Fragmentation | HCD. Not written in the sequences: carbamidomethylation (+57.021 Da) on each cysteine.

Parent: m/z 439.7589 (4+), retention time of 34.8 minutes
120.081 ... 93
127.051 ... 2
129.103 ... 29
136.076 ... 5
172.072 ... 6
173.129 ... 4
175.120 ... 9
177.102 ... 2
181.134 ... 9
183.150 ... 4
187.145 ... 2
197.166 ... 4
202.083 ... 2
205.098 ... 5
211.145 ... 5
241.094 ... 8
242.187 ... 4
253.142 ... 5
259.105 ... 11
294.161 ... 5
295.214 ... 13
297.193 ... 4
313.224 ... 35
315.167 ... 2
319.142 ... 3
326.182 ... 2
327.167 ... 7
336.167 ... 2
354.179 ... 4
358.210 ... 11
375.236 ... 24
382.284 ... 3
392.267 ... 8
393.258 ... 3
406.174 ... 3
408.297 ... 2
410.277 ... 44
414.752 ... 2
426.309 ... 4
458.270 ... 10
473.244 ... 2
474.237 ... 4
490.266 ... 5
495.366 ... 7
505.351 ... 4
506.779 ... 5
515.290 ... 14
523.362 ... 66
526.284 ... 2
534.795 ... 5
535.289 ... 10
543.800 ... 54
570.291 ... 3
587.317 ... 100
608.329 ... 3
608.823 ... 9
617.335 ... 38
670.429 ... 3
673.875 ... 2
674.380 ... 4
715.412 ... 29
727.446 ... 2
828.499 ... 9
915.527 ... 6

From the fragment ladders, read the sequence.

The precursor m/z of 439.7589 at charge 4+ translates to a neutral mass of 1755.006 Da.

Starting from water plus a proton (19.018), the y series reads from the C-terminus:
y1 175.120: +156.102 = R
y3 375.236: +200.116 = a gap, perhaps L/I + S, or T + V
y4 490.266: +115.030 = D
y5 587.317: +97.051 = P
y6 715.412: +128.095 = K
y7 828.499: +113.087 = L/I
y8 915.527: +87.028 = S
The whole peptide (MH+) lies 840.49 above the last y ion, matching a gap, left open

From the N-terminus, the b series, with one proton (1.007) as its origin:
b 313.224: +312.217 = maybe R + R
b 410.277: +97.053 = P
b 523.362: +113.085 = L/I
b 670.429: +147.067 = F
b 727.446: +57.017 = G

b 727.446 plus y 915.527 differs from the neutral mass plus two protons by 114.05 = N

The steps fix [312.217]PLFGNSLKPD[200.116]R, where a mass stands for residues that they leave open. Any L could be I.

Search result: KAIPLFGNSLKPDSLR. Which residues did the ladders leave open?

- KAI: calculated 312.216, observed 312.217
- SL: calculated 200.116, observed 200.116
Its calculated mass is 1755.004 Da, and the precursor gives 1755.006.

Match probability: 0.99
Ions assigned:
ion	m/z
y_1	175.120
y_3	375.236
y_4	490.266
y_5	587.317
y_5(2+)	294.161
y_6	715.412
y_6(2+)	358.210
y_7	828.499
y_7(2+)	414.752
y_8	915.527
y_8(2+)	458.270
y_9(2+)	515.290
y_10(2+)	543.800
y_11(2+)	617.335
y_12(2+)	673.875
b_3	313.224
b_4	410.277
b_5	523.362
b_6	670.429
b_7	727.446
y_5-NH3	570.291
y_9-NH3(2+)	506.779
y_10-H2O(2+)	534.795
y_10-NH3(2+)	535.289
y_11-H2O(2+)	608.329
y_11-NH3(2+)	608.823
b_3-H2O	295.214
b_4-H2O	392.267
b_5-H2O	505.351
a_4	382.284
a_5	495.366
GN internal	172.072
FG-CO internal	177.102
IP-CO internal	183.150
NS internal	202.083
FG internal	205.098
IP internal	211.145
GNS-H2O internal	241.094
LK internal	242.187
GNS internal	259.105
NSL internal	315.167
FGN internal	319.142
FGNS internal	406.174
immonium F	120.081